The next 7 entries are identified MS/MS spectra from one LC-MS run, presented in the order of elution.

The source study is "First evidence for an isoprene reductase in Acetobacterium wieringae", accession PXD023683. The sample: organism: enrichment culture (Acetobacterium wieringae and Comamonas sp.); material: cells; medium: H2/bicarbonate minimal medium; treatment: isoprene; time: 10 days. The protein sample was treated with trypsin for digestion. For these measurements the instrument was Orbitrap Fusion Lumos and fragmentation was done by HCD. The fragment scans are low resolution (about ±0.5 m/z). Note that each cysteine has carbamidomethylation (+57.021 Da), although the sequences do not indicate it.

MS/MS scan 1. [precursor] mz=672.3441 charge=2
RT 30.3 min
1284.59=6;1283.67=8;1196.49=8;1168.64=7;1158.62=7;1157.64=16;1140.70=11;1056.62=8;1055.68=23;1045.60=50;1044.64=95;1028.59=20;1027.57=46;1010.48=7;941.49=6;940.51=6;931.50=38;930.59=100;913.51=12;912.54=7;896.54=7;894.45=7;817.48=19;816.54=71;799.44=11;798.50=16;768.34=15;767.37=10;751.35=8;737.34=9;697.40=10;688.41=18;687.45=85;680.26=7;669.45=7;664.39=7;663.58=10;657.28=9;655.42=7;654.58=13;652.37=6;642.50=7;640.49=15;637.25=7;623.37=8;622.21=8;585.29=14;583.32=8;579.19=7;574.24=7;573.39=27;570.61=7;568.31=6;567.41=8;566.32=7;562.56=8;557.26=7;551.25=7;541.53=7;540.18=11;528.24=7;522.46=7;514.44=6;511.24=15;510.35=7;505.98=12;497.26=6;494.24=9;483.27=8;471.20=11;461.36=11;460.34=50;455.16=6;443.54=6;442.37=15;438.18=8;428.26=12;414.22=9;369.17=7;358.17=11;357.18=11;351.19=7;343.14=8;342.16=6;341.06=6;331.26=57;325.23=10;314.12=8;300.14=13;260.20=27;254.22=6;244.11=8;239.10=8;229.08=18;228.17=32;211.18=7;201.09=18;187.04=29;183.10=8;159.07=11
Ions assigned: 260.20 is y2; 331.26 is y3; 460.34 is y4; 573.39 is y5; 687.45 is y6; 816.54 is y7; 930.59 is y8; 1044.64 is y9; 1157.64 is y10; 187.04 is b2; 300.14 is b3; 414.22 is b4; 528.24 is b5; 657.28 is b6; 442.37 is y4-H2O; 669.45 is y6-H2O; 798.50 is y7-H2O; 912.54 is y8-H2O; 913.51 is y8-NH3; 1027.57 is y9-NH3; 510.35 is b5-H2O; 511.24 is b5-NH3; 159.07 is a2; 663.58 is precursor-H2O^2; 461.36 is y4 iso1; 574.24 is y5 iso1; 688.41 is y6 iso1; 817.48 is y7 iso1; 931.50 is y8 iso1; 1028.59 is y9-NH3 iso1; 1045.60 is y9 iso1; 1158.62 is y10 iso1
Proposed sequence: ADLNNENLEALK (0.99)

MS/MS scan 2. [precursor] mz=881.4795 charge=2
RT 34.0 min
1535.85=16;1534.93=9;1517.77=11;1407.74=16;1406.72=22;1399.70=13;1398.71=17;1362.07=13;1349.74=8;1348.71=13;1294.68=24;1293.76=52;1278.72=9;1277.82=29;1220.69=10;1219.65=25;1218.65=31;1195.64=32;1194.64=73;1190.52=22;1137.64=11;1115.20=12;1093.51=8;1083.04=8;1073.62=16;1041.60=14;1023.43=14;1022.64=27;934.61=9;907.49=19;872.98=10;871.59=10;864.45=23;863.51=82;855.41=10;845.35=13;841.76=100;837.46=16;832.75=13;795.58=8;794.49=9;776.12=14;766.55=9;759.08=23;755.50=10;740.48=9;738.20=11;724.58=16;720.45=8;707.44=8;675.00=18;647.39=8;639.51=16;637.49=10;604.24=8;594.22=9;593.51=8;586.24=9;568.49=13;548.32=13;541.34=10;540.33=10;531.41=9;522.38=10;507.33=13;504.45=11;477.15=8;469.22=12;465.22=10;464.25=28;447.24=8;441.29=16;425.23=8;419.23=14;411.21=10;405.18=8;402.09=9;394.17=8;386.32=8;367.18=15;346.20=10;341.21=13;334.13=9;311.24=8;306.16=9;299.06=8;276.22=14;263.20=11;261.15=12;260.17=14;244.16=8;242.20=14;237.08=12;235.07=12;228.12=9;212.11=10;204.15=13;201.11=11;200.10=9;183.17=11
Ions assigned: 447.24 is y4; 548.32 is y5; 647.39 is y6; 794.49 is y7; 907.49 is y8; 1022.64 is y9; 1137.64 is y10; 1194.64 is y11; 1293.76 is y12; 1406.72 is y13; 1534.93 is y14; 228.12 is b2; 469.22 is b4; 568.49 is b5; 740.48 is b7; 855.41 is b8; 1517.77 is y14-NH3; 837.46 is b8-H2O; 200.10 is a2; 441.29 is a4; 1195.64 is y11 iso1; 1294.68 is y12 iso1; 1407.74 is y13 iso1
Proposed sequence: KVQLVGDDIFVTNTGR (0.99)

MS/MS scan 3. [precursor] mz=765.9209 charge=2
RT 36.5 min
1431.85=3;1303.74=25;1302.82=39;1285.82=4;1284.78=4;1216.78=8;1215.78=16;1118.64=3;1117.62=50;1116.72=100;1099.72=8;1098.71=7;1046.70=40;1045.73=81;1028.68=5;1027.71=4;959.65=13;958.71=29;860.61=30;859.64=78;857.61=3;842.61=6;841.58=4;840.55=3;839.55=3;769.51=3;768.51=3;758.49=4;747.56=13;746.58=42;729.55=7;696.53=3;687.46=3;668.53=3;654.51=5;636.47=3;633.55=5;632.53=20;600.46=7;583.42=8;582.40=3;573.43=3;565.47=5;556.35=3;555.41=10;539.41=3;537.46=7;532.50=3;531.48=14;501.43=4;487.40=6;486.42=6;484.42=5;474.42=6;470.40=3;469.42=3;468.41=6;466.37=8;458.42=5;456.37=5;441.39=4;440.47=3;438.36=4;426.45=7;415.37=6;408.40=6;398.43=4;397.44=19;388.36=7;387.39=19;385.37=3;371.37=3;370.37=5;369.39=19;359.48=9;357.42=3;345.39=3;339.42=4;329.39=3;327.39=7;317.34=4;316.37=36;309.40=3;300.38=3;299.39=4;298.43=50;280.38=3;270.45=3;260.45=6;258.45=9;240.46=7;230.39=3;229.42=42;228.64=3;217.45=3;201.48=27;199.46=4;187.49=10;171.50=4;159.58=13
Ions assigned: 260.45 is y2; 359.48 is y3; 474.42 is y4; 531.48 is y5; 632.53 is y6; 746.58 is y7; 859.64 is y8; 958.71 is y9; 1045.73 is y10; 1116.72 is y11; 1215.78 is y12; 1302.82 is y13; 1431.85 is y14; 229.42 is b2; 316.37 is b3; 415.37 is b4; 486.42 is b5; 573.43 is b6; 729.55 is y7-NH3; 841.58 is y8-H2O; 842.61 is y8-NH3; 1027.71 is y10-H2O; 1028.68 is y10-NH3; 1098.71 is y11-H2O; 1099.72 is y11-NH3; 1284.78 is y13-H2O; 1285.82 is y13-NH3; 298.43 is b3-H2O; 397.44 is b4-H2O; 468.41 is b5-H2O; 555.41 is b6-H2O; 654.51 is b7-H2O; 387.39 is a4; 458.42 is a5; 398.43 is b4-H2O iso1; 532.50 is y5 iso1; 556.35 is b6-H2O iso1; 633.55 is y6 iso1; 747.56 is y7 iso1; 860.61 is y8 iso1; 959.65 is y9 iso1; 1046.70 is y10 iso1; 1117.62 is y11 iso1; 1216.78 is y12 iso1; 1303.74 is y13 iso1
Proposed sequence: VESVASVLNTGDVLK (0.99)

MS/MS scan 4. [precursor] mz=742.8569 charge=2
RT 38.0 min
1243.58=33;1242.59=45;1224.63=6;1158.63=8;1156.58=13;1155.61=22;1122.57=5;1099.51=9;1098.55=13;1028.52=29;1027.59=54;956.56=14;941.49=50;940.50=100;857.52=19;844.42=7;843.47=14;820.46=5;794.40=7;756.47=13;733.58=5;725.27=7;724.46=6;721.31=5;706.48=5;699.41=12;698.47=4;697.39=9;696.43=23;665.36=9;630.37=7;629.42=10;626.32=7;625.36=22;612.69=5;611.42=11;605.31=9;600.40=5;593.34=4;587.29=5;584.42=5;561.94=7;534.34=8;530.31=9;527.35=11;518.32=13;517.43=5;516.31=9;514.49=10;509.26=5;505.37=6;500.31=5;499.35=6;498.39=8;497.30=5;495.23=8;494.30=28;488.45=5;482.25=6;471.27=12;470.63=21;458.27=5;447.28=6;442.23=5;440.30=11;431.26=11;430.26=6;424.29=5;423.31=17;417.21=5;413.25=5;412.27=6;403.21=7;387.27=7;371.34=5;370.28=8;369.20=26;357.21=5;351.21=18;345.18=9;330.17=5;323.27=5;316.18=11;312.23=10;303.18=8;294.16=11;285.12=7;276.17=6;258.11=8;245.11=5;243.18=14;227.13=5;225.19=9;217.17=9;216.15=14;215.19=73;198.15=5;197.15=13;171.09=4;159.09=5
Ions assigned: 276.17 is y2; 423.31 is y3; 494.30 is y4; 625.36 is y5; 696.43 is y6; 843.47 is y7; 940.50 is y8; 1027.59 is y9; 514.49 is y9^2; 1098.55 is y10; 1155.61 is y11; 1242.59 is y12; 243.18 is b2; 330.17 is b3; 387.27 is b4; 458.27 is b5; 1224.63 is y12-H2O; 225.19 is b2-H2O; 312.23 is b3-H2O; 369.20 is b4-H2O; 440.30 is b5-H2O; 527.35 is b6-H2O; 215.19 is a2; 430.26 is a5; 370.28 is b4-H2O iso1; 424.29 is y3 iso1; 495.23 is y4 iso1; 626.32 is y5 iso1; 697.39 is y6 iso1; 844.42 is y7 iso1; 941.49 is y8 iso1; 1028.52 is y9 iso1; 1099.51 is y10 iso1; 1156.58 is y11 iso1; 1243.58 is y12 iso1
Proposed sequence: ELSGASPFAMAFEK (0.99)

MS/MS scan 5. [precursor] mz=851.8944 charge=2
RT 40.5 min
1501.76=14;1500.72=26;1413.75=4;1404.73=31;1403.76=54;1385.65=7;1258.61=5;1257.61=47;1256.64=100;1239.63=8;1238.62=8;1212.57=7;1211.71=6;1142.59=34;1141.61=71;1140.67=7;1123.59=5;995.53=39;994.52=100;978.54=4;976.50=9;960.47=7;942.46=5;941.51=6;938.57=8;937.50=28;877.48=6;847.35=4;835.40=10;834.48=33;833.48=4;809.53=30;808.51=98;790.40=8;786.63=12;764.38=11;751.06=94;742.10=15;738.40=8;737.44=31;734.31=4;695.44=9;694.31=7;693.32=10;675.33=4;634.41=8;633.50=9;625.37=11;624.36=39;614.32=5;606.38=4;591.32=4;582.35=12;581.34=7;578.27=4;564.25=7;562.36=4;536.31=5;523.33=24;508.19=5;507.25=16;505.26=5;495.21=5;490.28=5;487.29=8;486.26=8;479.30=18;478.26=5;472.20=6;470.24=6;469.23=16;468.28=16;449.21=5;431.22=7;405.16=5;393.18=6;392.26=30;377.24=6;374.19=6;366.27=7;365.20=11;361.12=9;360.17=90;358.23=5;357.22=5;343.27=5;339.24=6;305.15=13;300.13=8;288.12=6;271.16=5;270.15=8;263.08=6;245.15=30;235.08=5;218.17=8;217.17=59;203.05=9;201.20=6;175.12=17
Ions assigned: 305.15 is y3; 392.26 is y4; 523.33 is y5; 624.36 is y6; 737.44 is y7; 808.51 is y8; 937.50 is y9; 469.23 is y9^2; 994.52 is y10; 1141.61 is y11; 1256.64 is y12; 1403.76 is y13; 1500.72 is y14; 751.06 is y14^2; 786.63 is y15^2; 203.05 is b2; 300.13 is b3; 562.36 is b5; 288.12 is y3-NH3; 374.19 is y4-H2O; 505.26 is y5-H2O; 606.38 is y6-H2O; 790.40 is y8-H2O; 976.50 is y10-H2O; 1123.59 is y11-H2O; 1238.62 is y12-H2O; 1385.65 is y13-H2O; 742.10 is y14-H2O^2; 877.48 is b8-H2O; 175.12 is a2; 393.18 is y4 iso1; 625.37 is y6 iso1; 809.53 is y8 iso1; 938.57 is y9 iso1; 995.53 is y10 iso1; 1142.59 is y11 iso1; 1257.61 is y12 iso1; 1404.73 is y13 iso1; 1501.76 is y14 iso1
Proposed sequence: MAPFDFGEALTMSGTK (0.99)

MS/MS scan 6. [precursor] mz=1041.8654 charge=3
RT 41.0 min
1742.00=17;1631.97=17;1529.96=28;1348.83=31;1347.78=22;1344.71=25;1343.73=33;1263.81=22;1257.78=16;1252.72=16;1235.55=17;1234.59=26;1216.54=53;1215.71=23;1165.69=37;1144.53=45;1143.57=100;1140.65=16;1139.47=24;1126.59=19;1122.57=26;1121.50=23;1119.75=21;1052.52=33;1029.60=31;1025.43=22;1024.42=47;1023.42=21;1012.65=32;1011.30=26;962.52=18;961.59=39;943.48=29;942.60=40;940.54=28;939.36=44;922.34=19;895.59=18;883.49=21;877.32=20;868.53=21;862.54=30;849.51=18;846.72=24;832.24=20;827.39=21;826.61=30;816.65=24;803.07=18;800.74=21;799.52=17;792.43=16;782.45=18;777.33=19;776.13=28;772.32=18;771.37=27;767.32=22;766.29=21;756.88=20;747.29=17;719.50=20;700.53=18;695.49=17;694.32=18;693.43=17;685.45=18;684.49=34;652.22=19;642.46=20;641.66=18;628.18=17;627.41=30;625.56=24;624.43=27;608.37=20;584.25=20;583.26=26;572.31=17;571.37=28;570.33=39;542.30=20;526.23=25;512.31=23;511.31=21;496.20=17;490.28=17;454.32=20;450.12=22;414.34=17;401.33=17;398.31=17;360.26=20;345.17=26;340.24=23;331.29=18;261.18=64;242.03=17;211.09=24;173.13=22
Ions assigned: 261.18 is y2; 360.26 is y3; 570.33 is y5; 627.41 is y6; 684.49 is y7; 771.37 is y8; 942.60 is y10; 1029.60 is y11; 1143.57 is y12; 1343.73 is y14; 1529.96 is y16; 895.59 is b9; 1024.42 is b10; 1139.47 is b11; 1252.72 is b12; 868.53 is y9-NH3; 1126.59 is y12-NH3; 693.43 is b7-H2O; 694.32 is b7-NH3; 1121.50 is b11-H2O; 1122.57 is b11-NH3; 1234.59 is b12-H2O; 1347.78 is b13-H2O; 173.13 is a2; 685.45 is y7 iso1; 943.48 is y10 iso1; 1025.43 is b10 iso1; 1140.65 is b11 iso1; 1144.53 is y12 iso1; 1235.55 is b12-H2O iso1; 1344.71 is y14 iso1
Proposed sequence: SIPLENGLAEDLIQTDASINSGNSGGPLVNK (0.99)

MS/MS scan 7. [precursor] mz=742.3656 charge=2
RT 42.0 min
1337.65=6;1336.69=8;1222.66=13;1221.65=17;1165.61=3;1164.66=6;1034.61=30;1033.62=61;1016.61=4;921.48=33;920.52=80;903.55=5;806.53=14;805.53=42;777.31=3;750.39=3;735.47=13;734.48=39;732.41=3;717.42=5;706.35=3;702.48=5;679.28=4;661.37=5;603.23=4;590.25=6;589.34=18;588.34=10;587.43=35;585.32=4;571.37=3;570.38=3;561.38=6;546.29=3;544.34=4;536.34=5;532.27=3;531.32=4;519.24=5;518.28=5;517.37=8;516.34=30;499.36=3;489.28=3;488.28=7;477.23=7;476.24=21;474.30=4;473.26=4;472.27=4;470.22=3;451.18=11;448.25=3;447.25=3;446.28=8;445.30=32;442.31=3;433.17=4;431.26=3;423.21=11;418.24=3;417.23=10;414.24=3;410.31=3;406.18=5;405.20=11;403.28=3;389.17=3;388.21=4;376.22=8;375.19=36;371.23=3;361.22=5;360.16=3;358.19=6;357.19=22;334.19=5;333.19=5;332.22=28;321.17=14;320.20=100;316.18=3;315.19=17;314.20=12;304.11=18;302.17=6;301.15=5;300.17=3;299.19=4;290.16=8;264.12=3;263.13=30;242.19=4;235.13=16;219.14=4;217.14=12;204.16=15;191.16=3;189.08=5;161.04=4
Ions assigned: 204.16 is y2; 332.22 is y3; 445.30 is y4; 516.34 is y5; 587.43 is y6; 734.48 is y7; 805.53 is y8; 403.28 is y8^2; 920.52 is y9; 1033.62 is y10; 1164.66 is y11; 1221.65 is y12; 1336.69 is y13; 263.13 is b2; 320.20 is b3; 451.18 is b4; 679.28 is b6; 750.39 is b7; 1337.65 is b13; 314.20 is y3-H2O; 315.19 is y3-NH3; 499.36 is y5-NH3; 570.38 is y6-NH3; 717.42 is y7-NH3; 903.55 is y9-NH3; 1016.61 is y10-NH3; 302.17 is b3-H2O; 433.17 is b4-H2O; 546.29 is b5-H2O; 661.37 is b6-H2O; 732.41 is b7-H2O; 235.13 is a2; 423.21 is a4; 536.34 is a5; 446.28 is y4 iso1; 588.34 is y6 iso1; 735.47 is y7 iso1; 806.53 is y8 iso1; 921.48 is y9 iso1; 1034.61 is y10 iso1; 1165.61 is y11 iso1; 1222.66 is y12 iso1
Proposed sequence: FDGMLDAFAALQGK (0.99)